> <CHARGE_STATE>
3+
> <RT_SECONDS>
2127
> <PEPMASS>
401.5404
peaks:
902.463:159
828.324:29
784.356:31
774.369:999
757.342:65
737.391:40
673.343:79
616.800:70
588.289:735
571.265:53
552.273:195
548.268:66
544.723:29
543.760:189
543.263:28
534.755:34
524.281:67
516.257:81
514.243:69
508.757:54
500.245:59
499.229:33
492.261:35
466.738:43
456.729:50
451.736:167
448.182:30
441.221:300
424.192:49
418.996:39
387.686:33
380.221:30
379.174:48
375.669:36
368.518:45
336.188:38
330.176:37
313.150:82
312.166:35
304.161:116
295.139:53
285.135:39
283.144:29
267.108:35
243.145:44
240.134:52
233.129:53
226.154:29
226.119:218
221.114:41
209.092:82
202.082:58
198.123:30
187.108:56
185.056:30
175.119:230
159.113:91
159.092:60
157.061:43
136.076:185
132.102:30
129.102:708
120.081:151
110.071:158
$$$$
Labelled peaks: y1 = 175.12; y2 = 304.16; y3 = 441.22; y3++ = 221.11; y4 = 588.29; y5 = 774.37; y5++ = 387.69; y6 = 902.46; y6++ = 451.74; y7++ = 508.76; y8++ = 552.27; y8+++ = 368.52; b2 = 187.11; y3-NH3 = 424.19; y4-NH3 = 571.27; y5-NH3 = 757.34; y5-NH3++ = 379.17; y7-NH3++ = 500.25; y8-H2O++ = 543.26; y8-NH3++ = 543.76; b3-H2O = 283.14; a2 = 159.11; int SN = 202.08; int NK = 243.15; int HE = 267.11; int FH = 285.14; int SNK-H2O = 312.17; int SNK = 330.18; int SNKW = 516.26; imm H = 110.07; imm F = 120.08; imm W = 159.09
Putative peptide: VSNKWFHER
Estimated confidence: very strong, 99%
Mods: none | Calculated mass: 1201.5992 Da | Error: +0.1 ppm | Intensity explained: 64% | Bonds covered: 8 of 8 | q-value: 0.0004 | Protein match: Prolyl 4-hydroxylase subunit alpha-2 (P4HA2, O15460) | Protein positions: 513-521

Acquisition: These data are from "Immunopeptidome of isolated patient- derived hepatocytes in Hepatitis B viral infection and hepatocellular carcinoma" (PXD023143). Species: Homo sapiens. Conditions of this sample: extract: HLA-I bound peptides (immunoprecipitation). No enzymatic digestion preceded the measurement of these peptides. Data were collected with HCD fragmentation on Orbitrap Fusion Lumos.